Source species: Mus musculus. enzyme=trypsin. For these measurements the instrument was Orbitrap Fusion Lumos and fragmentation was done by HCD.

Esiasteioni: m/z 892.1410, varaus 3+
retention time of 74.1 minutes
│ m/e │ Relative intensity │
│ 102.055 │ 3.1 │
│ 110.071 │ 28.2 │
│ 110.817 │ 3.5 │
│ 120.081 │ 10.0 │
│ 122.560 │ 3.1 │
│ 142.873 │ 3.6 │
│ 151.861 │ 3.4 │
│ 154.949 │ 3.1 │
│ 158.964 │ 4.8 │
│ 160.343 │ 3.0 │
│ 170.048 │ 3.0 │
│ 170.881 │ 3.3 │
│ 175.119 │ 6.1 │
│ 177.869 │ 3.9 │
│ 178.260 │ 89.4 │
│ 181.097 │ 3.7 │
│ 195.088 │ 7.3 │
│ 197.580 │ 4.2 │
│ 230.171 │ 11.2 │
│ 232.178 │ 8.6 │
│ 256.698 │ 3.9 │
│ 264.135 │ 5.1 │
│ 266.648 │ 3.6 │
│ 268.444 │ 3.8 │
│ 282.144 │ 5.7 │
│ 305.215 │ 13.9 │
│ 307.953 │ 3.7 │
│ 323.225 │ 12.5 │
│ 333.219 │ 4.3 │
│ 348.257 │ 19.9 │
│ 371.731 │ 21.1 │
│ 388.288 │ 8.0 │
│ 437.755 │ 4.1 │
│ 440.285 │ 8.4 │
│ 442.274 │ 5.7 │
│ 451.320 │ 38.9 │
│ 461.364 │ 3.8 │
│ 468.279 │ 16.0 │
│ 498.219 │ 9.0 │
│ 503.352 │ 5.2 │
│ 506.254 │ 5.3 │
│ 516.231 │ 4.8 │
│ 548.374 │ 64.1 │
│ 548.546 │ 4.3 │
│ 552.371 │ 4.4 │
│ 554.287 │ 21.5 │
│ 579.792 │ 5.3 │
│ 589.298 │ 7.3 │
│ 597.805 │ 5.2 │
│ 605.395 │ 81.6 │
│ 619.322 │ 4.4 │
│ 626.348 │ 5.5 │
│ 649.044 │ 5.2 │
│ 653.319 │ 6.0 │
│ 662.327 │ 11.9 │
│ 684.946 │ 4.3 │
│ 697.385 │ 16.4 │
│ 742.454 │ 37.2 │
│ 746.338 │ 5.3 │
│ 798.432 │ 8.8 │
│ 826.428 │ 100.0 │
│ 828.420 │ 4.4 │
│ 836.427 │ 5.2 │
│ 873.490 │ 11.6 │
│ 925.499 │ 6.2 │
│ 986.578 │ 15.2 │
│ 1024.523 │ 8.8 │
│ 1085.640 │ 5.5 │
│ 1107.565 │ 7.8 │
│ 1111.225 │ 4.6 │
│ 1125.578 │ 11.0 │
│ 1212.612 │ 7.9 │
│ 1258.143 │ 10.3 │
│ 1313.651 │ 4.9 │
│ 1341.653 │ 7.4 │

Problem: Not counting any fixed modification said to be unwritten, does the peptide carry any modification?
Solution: Yes, the following: a TMTpro tag on the N-terminus and a TMTpro tag on K19.

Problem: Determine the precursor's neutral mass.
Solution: The neutral mass is 2673.401 Da, from (m/z − 1.00728) × 3.

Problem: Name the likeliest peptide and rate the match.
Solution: (tmtpro)-YTGAEPTTSEFTVLMHGPK(tmtpro), 99%

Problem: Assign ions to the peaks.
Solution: 102.06 (Imm-E), 110.07 (Imm-H), 120.08 (Imm-F), 195.09 (internal HG), 305.22 (tag ion), 371.73 (y4++), 440.29 (a1), 451.32 (y1), 468.28 (b1), 516.23 (internal PTTSE), 548.37 (y2), 605.40 (y3), 626.35 (b3), 697.39 (b4), 742.45 (y4), 798.43 (a5), 826.43 (b5), 873.49 (y5), 986.58 (y6), 1024.52 (b7), 1085.64 (y7), 1107.57 (b8-H2O), 1125.58 (b8), 1212.61 (b9), 1313.65 (a10), 1341.65 (b10)

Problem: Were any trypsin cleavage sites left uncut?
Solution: No.

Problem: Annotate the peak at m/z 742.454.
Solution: The identity of the m/z 742.454 peak is y4: the last 4 residues (HGPK), charge 1+.

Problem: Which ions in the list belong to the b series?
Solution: b1, b3, b4, b5, b7, b8, b9 and b10.

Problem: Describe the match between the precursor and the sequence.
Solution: Taking 892.1396 as the calculated m/z, the error equals +1.6 ppm.